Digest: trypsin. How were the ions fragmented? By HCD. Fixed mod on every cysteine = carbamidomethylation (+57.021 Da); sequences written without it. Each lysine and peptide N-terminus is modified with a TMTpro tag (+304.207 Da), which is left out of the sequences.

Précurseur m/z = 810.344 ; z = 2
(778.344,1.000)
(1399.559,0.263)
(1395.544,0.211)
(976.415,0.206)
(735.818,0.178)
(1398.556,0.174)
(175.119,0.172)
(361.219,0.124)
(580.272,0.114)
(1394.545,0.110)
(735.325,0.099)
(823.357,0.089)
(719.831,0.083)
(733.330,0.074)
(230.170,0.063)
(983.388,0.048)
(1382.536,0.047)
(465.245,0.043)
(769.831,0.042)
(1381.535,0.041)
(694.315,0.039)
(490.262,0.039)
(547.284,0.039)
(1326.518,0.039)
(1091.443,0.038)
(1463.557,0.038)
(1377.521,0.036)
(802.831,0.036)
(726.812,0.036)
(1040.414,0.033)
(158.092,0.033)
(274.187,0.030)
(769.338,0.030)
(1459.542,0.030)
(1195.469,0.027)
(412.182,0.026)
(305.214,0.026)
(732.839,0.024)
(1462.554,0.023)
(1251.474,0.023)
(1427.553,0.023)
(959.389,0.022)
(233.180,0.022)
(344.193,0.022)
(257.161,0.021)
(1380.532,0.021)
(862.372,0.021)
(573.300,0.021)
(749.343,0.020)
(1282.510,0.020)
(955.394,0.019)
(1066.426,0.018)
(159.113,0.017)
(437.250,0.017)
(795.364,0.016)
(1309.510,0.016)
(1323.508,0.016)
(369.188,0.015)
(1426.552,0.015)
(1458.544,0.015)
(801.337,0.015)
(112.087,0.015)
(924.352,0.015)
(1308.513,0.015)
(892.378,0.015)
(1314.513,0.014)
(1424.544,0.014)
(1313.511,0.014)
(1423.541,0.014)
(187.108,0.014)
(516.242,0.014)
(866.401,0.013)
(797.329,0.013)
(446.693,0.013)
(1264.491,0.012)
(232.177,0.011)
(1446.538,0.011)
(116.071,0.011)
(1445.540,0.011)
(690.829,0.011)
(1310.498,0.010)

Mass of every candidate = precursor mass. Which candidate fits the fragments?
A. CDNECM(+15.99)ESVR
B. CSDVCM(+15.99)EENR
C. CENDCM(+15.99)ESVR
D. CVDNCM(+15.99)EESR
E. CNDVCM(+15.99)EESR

Answer A: CDNECM(+15.99)ESVR.

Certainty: confident
Ion assignments: y1 at 175.119 | y2 at 274.187 | y3 at 361.219 | y4 at 490.262 | y6 at 797.329 | y8 at 1040.414 | b1 at 465.245 | b2 at 580.272 | b3 at 694.315 | b4 at 823.357 | b5 at 983.388 | y1-NH3 at 158.092 | y2-NH3 at 257.161 | y3-NH3 at 344.193 | y5-CH4SO at 573.300 | y6-CH4SO at 733.330 | y7-CH4SO at 862.372 | y8-CH4SO at 976.415 | y9-CH4SO at 1091.443 | b6-CH4SO at 1066.426 | b7-CH4SO at 1195.469 | b9-H2O at 1427.553 | a1 at 437.250 | a4 at 795.364 | a5 at 955.394 | parent-CH4SO++ at 778.344 | parent-H2O++ at 801.337 | immonium R-NH3 at 112.087 | cleaved tag at 305.214